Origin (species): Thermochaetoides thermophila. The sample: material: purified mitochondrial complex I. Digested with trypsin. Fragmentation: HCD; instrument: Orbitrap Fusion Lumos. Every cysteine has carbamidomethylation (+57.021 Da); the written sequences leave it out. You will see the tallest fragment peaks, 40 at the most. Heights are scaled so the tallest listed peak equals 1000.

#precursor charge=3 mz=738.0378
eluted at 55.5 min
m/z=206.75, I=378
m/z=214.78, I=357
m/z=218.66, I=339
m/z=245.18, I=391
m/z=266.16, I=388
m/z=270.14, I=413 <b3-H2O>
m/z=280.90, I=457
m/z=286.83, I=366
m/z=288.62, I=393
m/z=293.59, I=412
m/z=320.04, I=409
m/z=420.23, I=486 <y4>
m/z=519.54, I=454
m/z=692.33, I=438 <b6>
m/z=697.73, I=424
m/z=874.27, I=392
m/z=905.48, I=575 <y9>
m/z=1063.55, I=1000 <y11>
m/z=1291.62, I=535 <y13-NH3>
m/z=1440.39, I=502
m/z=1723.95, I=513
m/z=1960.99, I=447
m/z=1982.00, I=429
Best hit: STVQEFLVNMSASADVLAMAK, tentative